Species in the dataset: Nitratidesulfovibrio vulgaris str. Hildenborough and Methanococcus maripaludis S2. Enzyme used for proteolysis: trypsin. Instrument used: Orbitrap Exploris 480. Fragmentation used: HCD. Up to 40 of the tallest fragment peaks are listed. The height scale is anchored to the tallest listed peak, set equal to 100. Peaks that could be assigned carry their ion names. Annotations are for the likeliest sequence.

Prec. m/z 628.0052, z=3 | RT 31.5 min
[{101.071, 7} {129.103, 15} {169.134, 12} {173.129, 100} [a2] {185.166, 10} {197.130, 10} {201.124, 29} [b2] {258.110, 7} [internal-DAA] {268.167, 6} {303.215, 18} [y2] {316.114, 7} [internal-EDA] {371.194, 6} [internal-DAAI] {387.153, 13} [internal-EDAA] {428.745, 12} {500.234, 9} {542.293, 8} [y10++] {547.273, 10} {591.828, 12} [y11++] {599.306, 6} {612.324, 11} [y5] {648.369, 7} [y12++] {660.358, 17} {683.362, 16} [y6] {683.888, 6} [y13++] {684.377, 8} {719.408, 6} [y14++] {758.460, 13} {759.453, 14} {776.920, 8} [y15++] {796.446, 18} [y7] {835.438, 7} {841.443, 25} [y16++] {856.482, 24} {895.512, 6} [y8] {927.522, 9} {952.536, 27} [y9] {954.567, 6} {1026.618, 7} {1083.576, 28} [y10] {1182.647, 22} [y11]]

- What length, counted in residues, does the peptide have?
  A total of 18 residues.

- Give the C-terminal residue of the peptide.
  That is arginine (R).

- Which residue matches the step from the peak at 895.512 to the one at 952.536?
  The gap comes to 57.024. The residue that fits is glycine (G), residue mass 57.021.

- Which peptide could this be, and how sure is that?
  TVEDAAIVMGVIAGHDKR (firm, 99%)
Probably co-isolated: VKFAAGIAPVAPVIGDDLK (3+, m/z 627.70): 547.273 -> y5; 660.358 -> y6; 758.460 -> b8; 856.482 -> y8; 927.522 -> y9